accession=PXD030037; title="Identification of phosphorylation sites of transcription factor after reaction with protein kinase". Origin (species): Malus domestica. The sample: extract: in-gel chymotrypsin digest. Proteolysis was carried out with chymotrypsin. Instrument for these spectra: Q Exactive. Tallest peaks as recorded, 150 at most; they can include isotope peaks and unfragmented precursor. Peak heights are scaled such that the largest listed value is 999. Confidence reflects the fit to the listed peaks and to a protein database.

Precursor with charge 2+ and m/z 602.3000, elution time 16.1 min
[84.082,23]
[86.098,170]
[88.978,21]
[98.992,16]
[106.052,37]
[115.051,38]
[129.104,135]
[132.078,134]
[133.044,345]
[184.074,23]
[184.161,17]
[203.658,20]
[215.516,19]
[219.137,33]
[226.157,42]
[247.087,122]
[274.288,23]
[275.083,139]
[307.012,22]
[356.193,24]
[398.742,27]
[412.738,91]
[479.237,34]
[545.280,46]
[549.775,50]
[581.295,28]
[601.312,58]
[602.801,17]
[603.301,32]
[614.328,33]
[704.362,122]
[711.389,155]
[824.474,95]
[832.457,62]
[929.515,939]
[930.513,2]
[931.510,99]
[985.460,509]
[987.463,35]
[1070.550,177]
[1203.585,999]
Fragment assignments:
84.082: immonium K-NH3
86.098: immonium L/I
106.052: y1
115.051: b2
133.044: immonium C(cam)
219.137: y2
226.157: internal-PK
247.087: a3
275.083: b3
545.280: y9++
549.775: b10++
704.362: y6
711.389: internal-PKERAE
832.457: y7
929.515: y8
930.513: y8 iso1
985.460: b9
1203.585: p
Proposed sequence: GGC[+57.0215]PKERAEIS
How sure: secure
Alternatives: none
Mods: carbamidomethylation on C3
Theoretical neutral mass: 1202.5714 Da
Error: +11.7 ppm
Intensity explained: 76%
Cleavages seen: 6 of 10
Protein match: Glutathione S-transferase class-mu 26 kDa isozyme (P08515)
Protein positions: 83-93
Organism: Schistosoma japonicum
Observed mass: 1202.585 Da
Peptide ends: one end was not made by the enzyme